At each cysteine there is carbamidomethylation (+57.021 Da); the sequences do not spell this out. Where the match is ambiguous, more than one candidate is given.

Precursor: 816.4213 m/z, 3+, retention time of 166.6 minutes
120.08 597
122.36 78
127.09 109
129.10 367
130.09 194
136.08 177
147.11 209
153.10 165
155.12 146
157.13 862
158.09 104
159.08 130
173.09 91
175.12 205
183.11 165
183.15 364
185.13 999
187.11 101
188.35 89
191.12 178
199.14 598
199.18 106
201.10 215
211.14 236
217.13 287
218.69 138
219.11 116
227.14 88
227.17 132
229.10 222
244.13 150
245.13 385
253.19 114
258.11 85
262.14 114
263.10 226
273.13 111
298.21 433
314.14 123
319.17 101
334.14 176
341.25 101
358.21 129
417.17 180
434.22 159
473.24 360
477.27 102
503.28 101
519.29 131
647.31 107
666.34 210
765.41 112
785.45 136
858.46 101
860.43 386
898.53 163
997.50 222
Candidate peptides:
* ALLAFDAPFLDLYHPTDITADK: probable, 90%
Mods: none; Formula: C115H171N25O34; Theoretical neutral mass: 2446.2420 Da; Precursor mass error: +0.0 ppm; Protein match: Metalloprotease PmbA (tldE, B4EX41); Location: 116-137; Observed mass: 2446.242 Da
Assignments: 185.13 b2, 157.13 a2, 120.08 imm(F), 298.21 b3, 860.43 y8, 129.10 y1-H2O, 473.24 int PFLD, 997.50 y9, 147.11 y1, 130.09 y1-NH3, 136.08 imm(Y), 334.14 int AFD, 434.22 y4, 244.13 y2-H2O, 358.21 int PFL, 314.14 int PTD, 262.14 y2

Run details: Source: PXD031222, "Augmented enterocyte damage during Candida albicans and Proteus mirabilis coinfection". Species in the dataset: Candida albicans and Proteus mirabilis HI4320. Digestion was done with trypsin. Acquisition was done on Q Exactive HF.